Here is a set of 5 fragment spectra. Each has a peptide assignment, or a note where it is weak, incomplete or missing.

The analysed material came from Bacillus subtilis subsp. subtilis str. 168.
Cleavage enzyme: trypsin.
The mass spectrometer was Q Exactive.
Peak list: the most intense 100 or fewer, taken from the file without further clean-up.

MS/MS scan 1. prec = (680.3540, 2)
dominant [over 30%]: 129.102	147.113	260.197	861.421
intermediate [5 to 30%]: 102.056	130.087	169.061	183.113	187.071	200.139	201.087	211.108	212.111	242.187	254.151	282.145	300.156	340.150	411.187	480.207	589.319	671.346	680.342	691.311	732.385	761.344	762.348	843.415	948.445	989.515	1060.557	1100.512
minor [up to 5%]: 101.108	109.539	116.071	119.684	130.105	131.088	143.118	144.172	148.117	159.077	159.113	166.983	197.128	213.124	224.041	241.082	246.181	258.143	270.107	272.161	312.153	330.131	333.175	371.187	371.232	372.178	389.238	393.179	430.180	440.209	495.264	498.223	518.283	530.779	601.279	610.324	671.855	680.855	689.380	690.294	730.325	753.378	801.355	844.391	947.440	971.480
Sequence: EGIAKEE(me)AEELK, 0.90
Observed mass: 1358.693 Da
Peak assignments: y1+ 147.113 | y2+ 260.197 | y3+ 389.238 | y4+ 518.283 | y5+ 589.319 | y6+ 732.385 | y7+ 861.421 | y8+ 989.515 | y8++ 495.264 | y9+ 1060.557 | y9++ 530.779 | b2+ 187.071 | b3+ 300.156 | b10+ 1100.512 | y1-H2O+ 129.102 | y1-NH3+ 130.087 | y2-H2O+ 242.187 | y3-H2O+ 371.232 | y7-H2O+ 843.415 | y7-NH3+ 844.391 | b2-H2O+ 169.061 | b3-H2O+ 282.145 | b6-H2O+ 610.324 | b7-H2O+ 753.378 | a1+ 102.056 | a2+ 159.077 | a3+ 272.161 | prec-H2O++ 671.346 | AK internal 200.139 | AE internal 201.087 | KE internal 258.143 | AEE internal 330.131 | EEL internal 372.178 | imm. K 101.108 | y1-H2O+ M+1 130.105 | y1-NH3+ M+1 131.088 | y1+ M+1 148.117

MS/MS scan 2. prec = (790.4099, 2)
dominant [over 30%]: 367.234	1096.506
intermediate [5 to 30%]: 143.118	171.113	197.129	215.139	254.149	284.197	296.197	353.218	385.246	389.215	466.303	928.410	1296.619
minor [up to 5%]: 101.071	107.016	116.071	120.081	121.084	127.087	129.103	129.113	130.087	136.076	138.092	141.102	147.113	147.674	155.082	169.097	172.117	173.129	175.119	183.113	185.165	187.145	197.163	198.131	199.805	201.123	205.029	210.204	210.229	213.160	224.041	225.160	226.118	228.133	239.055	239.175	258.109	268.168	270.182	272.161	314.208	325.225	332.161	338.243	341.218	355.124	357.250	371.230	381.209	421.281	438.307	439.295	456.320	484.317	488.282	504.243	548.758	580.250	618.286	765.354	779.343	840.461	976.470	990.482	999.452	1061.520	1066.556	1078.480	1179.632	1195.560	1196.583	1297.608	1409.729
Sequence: AVITVPAYFNDAE(me)R, 0.85
Observed mass: 1578.805 Da
Peak assignments: y1+ 175.119 | y3+ 389.215 | y4+ 504.243 | y5+ 618.286 | y6+ 765.354 | y7+ 928.410 | y8+ 999.452 | y9+ 1096.506 | y9++ 548.758 | y11+ 1296.619 | b2+ 171.113 | b3+ 284.197 | b4+ 385.246 | b5+ 484.317 | b4-H2O+ 367.234 | b5-H2O+ 466.303 | a2+ 143.118 | a4+ 357.250 | a5+ 456.320 | PA-CO internal 141.102 | PA internal 169.097 | TV-CO internal 173.129 | TV-H2O internal 183.113 | VI-CO internal 185.165 | IT-CO internal 187.145 | VP internal 197.129 | TV internal 201.123 | VI internal 213.160 | IT internal 215.139 | VPA internal 268.168 | VIT-H2O internal 296.197 | VIT internal 314.208 | PAY internal 332.161 | imm. F 120.081 | imm. R 129.113 | imm. Y 136.076 | b2+ M+1 172.117 | VP internal M+1 198.131

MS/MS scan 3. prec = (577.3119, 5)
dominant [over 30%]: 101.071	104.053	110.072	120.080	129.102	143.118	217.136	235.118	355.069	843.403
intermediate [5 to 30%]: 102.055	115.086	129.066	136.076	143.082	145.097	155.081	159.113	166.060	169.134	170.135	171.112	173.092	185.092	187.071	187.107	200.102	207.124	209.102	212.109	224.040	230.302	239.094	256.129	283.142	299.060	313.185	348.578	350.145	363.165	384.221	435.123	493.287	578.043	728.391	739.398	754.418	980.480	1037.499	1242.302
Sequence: ALQAAGLEVTAIRDVTPVPHN[+0.9840]GC[+71.0371]RPPK, 0.35
Observed mass: 2881.523 Da
Peak assignments: y3++ 171.112 | y6+ 728.391 | y7+ 843.403 | y8+ 980.480 | b3+ 313.185 | b4+ 384.221 | b8+ 754.418 | y1-H2O+ 129.102 | AAG internal 200.102 | PHN[+0.9840] internal 350.145 | imm. Q 101.071 | imm. E 102.055 | imm. H 110.072

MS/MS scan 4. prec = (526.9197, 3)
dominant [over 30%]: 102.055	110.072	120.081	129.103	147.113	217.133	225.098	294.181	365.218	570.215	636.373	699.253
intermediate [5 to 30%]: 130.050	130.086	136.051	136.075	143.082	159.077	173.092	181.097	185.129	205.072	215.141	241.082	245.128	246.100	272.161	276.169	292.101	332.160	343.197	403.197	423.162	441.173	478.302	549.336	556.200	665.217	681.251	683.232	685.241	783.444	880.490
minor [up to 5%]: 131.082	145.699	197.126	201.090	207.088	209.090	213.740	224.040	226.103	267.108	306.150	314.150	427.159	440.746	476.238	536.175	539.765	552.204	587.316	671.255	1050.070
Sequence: unassigned
Observed mass: 1577.737 Da

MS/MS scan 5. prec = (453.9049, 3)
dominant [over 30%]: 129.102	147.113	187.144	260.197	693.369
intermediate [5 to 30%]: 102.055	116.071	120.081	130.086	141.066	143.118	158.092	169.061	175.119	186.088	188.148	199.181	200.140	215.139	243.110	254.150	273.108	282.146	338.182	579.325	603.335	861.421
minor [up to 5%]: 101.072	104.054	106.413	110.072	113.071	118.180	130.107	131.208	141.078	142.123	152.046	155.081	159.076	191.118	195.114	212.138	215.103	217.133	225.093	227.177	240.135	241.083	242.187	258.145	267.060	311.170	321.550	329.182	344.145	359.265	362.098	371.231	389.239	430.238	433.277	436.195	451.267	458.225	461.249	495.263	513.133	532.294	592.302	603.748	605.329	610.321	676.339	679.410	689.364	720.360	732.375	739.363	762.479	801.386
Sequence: EGIAKEEAE(me)ELK, 0.90
Observed mass: 1358.693 Da
Peak assignments: y1+ 147.113 | y2+ 260.197 | y3+ 389.239 | y4+ 532.294 | y5+ 603.335 | y6+ 732.375 | y7+ 861.421 | y8++ 495.263 | y1-H2O+ 129.102 | y1-NH3+ 130.086 | y2-H2O+ 242.187 | y3-H2O+ 371.231 | b2-H2O+ 169.061 | b3-H2O+ 282.146 | b6-H2O+ 610.321 | b7-H2O+ 739.363 | a1+ 102.055 | a2+ 159.076 | AKE-H2O internal 311.170 | AKE internal 329.182 | EAE(me) internal 344.145 | AKEE internal 458.225 | y1-H2O+ M+1 130.107